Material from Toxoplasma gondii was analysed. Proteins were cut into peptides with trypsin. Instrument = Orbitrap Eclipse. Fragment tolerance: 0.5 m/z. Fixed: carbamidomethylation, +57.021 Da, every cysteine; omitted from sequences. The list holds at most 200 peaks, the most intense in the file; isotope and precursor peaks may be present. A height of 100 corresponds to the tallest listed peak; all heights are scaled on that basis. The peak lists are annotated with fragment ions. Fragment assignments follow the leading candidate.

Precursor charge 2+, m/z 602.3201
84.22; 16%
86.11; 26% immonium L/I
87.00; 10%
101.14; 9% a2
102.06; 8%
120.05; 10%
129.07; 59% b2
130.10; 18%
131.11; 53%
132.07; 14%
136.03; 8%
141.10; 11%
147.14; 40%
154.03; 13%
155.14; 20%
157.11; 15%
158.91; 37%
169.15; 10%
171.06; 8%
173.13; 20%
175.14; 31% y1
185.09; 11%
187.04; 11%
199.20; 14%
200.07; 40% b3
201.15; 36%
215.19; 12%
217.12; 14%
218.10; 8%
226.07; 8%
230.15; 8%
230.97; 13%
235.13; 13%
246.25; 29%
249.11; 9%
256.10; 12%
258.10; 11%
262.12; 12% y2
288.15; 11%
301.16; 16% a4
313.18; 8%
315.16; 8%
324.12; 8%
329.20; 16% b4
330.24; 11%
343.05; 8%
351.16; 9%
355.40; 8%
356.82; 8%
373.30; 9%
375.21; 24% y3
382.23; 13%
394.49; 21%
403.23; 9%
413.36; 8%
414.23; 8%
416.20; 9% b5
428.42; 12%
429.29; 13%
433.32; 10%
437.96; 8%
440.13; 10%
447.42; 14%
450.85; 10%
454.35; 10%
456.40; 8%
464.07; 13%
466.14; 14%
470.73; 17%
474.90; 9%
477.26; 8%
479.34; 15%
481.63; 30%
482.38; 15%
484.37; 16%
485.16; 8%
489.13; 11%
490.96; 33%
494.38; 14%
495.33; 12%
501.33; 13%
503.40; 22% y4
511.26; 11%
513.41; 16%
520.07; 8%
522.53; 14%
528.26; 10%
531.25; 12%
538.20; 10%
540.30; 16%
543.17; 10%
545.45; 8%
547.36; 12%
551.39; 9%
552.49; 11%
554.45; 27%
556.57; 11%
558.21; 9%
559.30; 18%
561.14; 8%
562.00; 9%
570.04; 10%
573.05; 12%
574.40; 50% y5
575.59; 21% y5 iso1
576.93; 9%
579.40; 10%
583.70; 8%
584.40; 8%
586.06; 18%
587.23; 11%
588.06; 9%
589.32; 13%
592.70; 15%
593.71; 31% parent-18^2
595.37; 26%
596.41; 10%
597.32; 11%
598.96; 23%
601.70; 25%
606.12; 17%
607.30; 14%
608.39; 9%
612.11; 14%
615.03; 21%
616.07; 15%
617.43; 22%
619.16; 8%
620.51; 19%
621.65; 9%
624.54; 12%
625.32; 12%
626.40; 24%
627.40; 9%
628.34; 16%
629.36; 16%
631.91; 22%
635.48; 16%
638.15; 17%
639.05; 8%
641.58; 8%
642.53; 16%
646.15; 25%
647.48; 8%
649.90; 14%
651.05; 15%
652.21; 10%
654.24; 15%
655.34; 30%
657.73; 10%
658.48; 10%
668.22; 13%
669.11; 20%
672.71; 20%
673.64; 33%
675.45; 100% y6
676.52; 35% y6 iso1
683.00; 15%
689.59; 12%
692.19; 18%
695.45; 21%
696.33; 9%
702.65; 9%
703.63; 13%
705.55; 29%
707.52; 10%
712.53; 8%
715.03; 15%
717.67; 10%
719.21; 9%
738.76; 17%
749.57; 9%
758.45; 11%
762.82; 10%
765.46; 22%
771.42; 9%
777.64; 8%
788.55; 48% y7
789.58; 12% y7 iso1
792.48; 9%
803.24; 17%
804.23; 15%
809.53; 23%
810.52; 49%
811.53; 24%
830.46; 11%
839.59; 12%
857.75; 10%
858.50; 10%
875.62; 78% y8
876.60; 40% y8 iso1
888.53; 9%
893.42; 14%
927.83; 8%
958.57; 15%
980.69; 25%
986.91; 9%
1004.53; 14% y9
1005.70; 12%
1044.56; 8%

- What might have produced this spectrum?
  AGAESLTAQLSR [0.99]

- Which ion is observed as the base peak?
  The identity of the m/z 675.45 peak is y6: the last 6 residues (TAQLSR), charge 1+.

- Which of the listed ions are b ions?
  b2, b3, b4 and b5.

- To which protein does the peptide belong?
  Cell-cycle-control protein (Translation regulation), putative (TGME49_320430, A0A125YY09), residues 428 to 439.